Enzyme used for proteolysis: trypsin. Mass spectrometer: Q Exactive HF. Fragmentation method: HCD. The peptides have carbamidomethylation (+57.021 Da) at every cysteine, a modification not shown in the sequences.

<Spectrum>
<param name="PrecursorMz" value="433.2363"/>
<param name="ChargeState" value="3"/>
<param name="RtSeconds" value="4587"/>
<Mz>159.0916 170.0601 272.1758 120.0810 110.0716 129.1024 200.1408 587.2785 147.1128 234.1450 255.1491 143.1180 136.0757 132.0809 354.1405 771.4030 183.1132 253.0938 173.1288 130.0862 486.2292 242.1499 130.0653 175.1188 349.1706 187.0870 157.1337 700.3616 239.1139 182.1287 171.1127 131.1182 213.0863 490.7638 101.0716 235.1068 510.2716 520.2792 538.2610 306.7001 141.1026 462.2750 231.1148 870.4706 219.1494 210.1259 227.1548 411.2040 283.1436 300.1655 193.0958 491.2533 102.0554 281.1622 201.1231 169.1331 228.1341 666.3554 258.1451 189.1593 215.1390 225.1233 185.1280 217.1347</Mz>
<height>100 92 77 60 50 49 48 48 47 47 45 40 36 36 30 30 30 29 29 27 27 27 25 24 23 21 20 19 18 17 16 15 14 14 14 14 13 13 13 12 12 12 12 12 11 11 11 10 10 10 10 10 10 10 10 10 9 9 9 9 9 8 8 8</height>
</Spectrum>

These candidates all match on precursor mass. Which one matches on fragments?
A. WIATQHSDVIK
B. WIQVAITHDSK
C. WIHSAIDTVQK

Pick B, WIQVAITHDSK. For the b and y ions, the match counts are 3 for A, 9 for B and 2 for C.

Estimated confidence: firm, 99%
Labelled peaks: y1+ = 147.1128 | y2+ = 234.1450 | y3+ = 349.1706 | y4+ = 486.2292 | y5+ = 587.2785 | y6+ = 700.3616 | y7+ = 771.4030 | y8+ = 870.4706 | b2+ = 300.1655 | y1-H2O+ = 129.1024 | y1-NH3+ = 130.0862 | y4-NH3++ = 235.1068 | y9-H2O++ = 490.7638 | y9-NH3++ = 491.2533 | b3-NH3+ = 411.2040 | b4-NH3+ = 510.2716 | a2+ = 272.1758 | internal THD = 354.1405 | Q immonium = 101.0716 | H immonium = 110.0716 | W immonium = 159.0916